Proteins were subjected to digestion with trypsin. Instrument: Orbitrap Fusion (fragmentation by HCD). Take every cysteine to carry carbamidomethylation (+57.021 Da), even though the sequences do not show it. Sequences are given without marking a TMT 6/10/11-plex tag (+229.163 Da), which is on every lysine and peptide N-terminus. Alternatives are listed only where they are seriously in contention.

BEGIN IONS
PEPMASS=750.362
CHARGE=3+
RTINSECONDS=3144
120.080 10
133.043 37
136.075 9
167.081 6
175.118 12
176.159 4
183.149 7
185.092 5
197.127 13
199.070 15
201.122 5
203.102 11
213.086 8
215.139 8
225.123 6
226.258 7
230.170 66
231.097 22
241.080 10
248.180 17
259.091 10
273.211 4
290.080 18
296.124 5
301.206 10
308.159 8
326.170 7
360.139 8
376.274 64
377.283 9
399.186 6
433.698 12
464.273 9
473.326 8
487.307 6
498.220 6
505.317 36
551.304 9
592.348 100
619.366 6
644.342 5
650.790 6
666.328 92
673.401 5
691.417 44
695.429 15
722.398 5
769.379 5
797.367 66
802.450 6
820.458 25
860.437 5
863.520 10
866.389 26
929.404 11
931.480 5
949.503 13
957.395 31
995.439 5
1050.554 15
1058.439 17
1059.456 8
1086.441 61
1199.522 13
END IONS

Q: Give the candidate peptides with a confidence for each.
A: AYSDMCELTEEVSEK (near certain)

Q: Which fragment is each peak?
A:
ion	m/z
C(cam) immonium	133.043
Y immonium	136.075
LT-18 internal	197.127
TE-28 internal	203.102
TE-18 internal	213.086
LT internal	215.139
whole tag	230.170
TE internal	231.097
EE-18 internal	241.080
EE internal	259.091
a1	273.211
CE internal	290.080
b1	301.206
TEE internal	360.139
y1	376.274
b2	464.273
y2-18	487.307
y2	505.317
b3	551.304
y3	592.348
b4	666.328
y4-18	673.401
y4	691.417
b5	797.367
y5-18	802.450
y5	820.458
a6	929.404
y6	949.503
b6	957.395
y7	1050.554
a7	1058.439
b7	1086.441
b8	1199.522

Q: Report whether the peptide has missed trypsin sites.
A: No.